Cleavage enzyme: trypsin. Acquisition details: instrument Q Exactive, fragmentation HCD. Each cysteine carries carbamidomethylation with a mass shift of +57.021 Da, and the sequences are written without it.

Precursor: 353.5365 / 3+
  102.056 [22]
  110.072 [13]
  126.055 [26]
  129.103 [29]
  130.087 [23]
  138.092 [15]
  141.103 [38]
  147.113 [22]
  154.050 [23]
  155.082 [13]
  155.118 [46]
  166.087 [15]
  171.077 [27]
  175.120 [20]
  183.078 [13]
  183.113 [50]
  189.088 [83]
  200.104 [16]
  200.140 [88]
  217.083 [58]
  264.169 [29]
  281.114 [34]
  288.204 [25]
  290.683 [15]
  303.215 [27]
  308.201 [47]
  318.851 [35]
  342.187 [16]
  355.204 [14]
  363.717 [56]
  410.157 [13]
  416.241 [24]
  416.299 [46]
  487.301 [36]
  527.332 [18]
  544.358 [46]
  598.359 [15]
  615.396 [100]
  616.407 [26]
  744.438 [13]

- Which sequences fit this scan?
  NLSEAQLRK (0.99)

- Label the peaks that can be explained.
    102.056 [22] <immonium E>
  110.072 [13] <unknown>
  126.055 [26] <unknown>
  129.103 [29] <y1-H2O>
  130.087 [23] <y1-NH3>
  138.092 [15] <unknown>
  141.103 [38] <unknown>
  147.113 [22] <y1>
  154.050 [23] <unknown>
  155.082 [13] <unknown>
  155.118 [46] <unknown>
  166.087 [15] <unknown>
  171.077 [27] <unknown>
  175.120 [20] <unknown>
  183.078 [13] <unknown>
  183.113 [50] <unknown>
  189.088 [83] <internal SE-CO>
  200.104 [16] <internal AQ>
  200.140 [88] <a2>
  217.083 [58] <internal SE>
  264.169 [29] <y4-NH3^2+>
  281.114 [34] <unknown>
  288.204 [25] <unknown>
  290.683 [15] <unknown>
  303.215 [27] <y2>
  308.201 [47] <y5^2+>
  318.851 [35] <unknown>
  342.187 [16] <unknown>
  355.204 [14] <unknown>
  363.717 [56] <y6-H2O^2+>
  410.157 [13] <unknown>
  416.241 [24] <y7^2+>
  416.299 [46] <y3>
  487.301 [36] <unknown>
  527.332 [18] <y4-NH3>
  544.358 [46] <y4>
  598.359 [15] <unknown>
  615.396 [100] <y5>
  616.407 [26] <unknown>
  744.438 [13] <y6>

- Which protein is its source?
  Calmodulin-like protein 5 (CALML5, Q9NZT1), residues 43 to 51.

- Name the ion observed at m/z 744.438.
  It is y6 at m/z 744.438: the last 6 residues (EAQLRK), charge 1+.

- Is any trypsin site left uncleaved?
  Yes: after R8 (1 in all).